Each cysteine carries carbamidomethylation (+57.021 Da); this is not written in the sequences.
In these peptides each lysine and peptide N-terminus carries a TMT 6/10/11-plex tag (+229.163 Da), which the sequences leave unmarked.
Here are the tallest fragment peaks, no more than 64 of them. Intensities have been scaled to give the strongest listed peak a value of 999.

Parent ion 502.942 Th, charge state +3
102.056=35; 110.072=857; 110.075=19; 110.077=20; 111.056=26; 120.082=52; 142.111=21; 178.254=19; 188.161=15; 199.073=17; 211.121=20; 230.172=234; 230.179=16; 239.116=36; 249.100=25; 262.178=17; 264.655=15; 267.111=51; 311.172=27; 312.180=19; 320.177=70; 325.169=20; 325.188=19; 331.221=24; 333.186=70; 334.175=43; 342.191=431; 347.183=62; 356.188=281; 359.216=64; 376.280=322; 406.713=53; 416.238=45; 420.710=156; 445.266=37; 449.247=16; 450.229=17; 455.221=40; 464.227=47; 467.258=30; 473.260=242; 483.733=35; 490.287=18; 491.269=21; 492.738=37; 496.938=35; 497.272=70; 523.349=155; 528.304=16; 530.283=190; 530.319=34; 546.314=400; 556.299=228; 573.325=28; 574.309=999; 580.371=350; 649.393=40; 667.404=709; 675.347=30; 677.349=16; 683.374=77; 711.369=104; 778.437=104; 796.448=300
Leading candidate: EGGTHESGFK
Est. probability: 99%
PTMs: only the fixed ones | Chemical formula: C60[13C]8H105N15[15N]2O21 | Cleavages seen: 9 of 9 | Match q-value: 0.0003 | From protein: DNA gyrase subunit B (gyrB, B8FXX0) | Taxon: Desulfitobacterium hafniense | Neutral mass: 1505.804 Da | Peptide ends: one end was not made by the enzyme | Stretches of unproven order: none
Identified fragments: 102.056 -> imm. E | 110.072 -> imm. H | 120.082 -> imm. F | 211.121 -> int TH-CO | 230.172 -> whole tag | 239.116 -> int TH | 249.100 -> int HE-H2O | 262.178 -> y2++ | 267.111 -> int HE | 331.221 -> a1 | 347.183 -> b5-H2O++ | 356.188 -> b5++ | 359.216 -> b1 | 376.280 -> y1 | 416.238 -> b2 | 420.710 -> b6++ | 445.266 -> a3 | 455.221 -> b7-H2O++ | 464.227 -> b7++ | 467.258 -> y6++ | 473.260 -> b3 | 483.733 -> b8-H2O++ | 492.738 -> b8++ | 496.938 -> prec-H2O+++ | 523.349 -> y2 | 546.314 -> a4 | 556.299 -> b4-H2O | 574.309 -> b4 | 580.371 -> y3 | 649.393 -> y4-H2O | 667.404 -> y4 | 683.374 -> a5 | 711.369 -> b5 | 778.437 -> y5-H2O | 796.448 -> y5

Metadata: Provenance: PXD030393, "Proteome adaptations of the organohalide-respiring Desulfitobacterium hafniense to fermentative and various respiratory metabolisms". Biological source: Desulfitobacterium hafniense DCB-2. Conditions of this sample: strain: DCB-2; material: cells; extract: OFF-Gel peptide fraction; fraction: 05. Proteins were proteolysed with trypsin. The peptide ions were fragmented by HCD; the mass spectrometer was Orbitrap Fusion Lumos.